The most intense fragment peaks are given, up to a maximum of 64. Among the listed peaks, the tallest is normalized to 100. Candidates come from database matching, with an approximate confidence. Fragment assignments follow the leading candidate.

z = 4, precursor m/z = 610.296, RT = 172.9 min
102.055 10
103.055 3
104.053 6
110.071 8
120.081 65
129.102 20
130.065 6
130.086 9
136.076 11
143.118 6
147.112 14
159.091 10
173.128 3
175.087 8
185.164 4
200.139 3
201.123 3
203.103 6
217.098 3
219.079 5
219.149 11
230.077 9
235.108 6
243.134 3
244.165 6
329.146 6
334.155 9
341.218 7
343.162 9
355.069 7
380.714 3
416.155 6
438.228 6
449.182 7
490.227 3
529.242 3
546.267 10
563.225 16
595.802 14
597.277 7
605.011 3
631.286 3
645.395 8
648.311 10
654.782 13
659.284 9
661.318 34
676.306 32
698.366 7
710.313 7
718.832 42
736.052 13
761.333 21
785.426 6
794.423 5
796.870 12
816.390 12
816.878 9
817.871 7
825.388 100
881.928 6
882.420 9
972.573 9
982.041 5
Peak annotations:
imm. M 104.053
imm. F 120.081
y1-H2O 129.102
y1-NH3 130.086
y1 147.112
imm. W 159.091
internal-VT-CO 173.128
internal-VT 201.123
internal-DN 230.077
internal-GGVD 329.146
b2 334.155
internal-NLI 341.218
internal-DNL 343.162
y5++ 380.714
internal-WDN 416.155
y6++ 438.228
b3 449.182
internal-WDNL 529.242
y8++ 546.267
b4 563.225
y9++ 595.802
y4 645.395
a5 648.311
b5-NH3 659.284
y10++ 661.318
b5 676.306
y11-NH3++ 710.313
y11++ 718.832
y13++ 796.870
y14-H2O++ 816.390
y14-NH3++ 816.878
y14++ 825.388
y15++ 881.928
Rank 1: FWDNLIGGVDMVTDDDRRWK
ID confidence: 99%
Calculated monoisotopic mass: 2437.1485 Da | Bond coverage: 14 of 19 | From protein: Fatty acid synthase (FASN, P49327) | Protein positions: 22-41 | Taxon: Homo sapiens | Neutral mass: 2437.155 Da

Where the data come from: The sample comes from Homo sapiens. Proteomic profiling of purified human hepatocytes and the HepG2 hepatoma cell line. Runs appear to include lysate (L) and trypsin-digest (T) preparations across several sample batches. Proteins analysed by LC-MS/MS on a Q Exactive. Acquired with HCD fragmentation.